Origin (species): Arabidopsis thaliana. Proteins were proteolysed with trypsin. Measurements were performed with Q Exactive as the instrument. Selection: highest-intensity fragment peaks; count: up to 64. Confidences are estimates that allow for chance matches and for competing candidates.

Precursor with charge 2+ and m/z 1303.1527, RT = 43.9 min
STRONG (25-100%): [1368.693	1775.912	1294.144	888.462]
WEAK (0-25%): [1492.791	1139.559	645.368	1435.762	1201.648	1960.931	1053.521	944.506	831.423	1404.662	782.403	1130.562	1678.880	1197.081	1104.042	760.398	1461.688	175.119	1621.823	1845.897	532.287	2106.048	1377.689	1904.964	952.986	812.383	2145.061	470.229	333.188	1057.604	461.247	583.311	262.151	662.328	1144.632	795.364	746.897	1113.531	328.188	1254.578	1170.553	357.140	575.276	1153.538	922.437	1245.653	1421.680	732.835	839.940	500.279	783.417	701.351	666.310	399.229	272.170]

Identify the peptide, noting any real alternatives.
VLDATSNEPWGPHGSLLADLAQASR
Confidence in the match: 99%
Other possibilities: none close

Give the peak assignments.
y1	175.119
y2	262.151
y3	333.188
y4	461.247
y5	532.287
y6	645.368
y7	760.398
y8	831.423
y9	944.506
y10	1057.604
y11	1144.632
y12	1201.648
y14	1435.762
y15	1492.791
y15++	746.897
y16	1678.880
y16++	839.940
y17	1775.912
y17++	888.462
y18	1904.964
y18++	952.986
y20	2106.048
y20++	1053.521
y21++	1104.042
y22++	1139.559
y23++	1197.081
b3	328.188
b4	399.229
b5	500.279
b7	701.351
b10	1113.531
b11	1170.553
b13	1404.662
b14	1461.688
b18	1845.897
b19	1960.931
b21	2145.061
y22-H2O++	1130.562
b8-H2O	812.383
b11-NH3	1153.538
prec-H2O++	1294.144
int PWGPH	575.276

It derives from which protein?
Clathrin interactor EPSIN 2 (EPSIN2, Q67YI9), residues 30 to 54; number of other genes with the same peptide: 1.

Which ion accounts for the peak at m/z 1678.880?
m/z 1678.880 = y16; the last 16 residues (WGPHGSLLADLAQASR), charge 1+.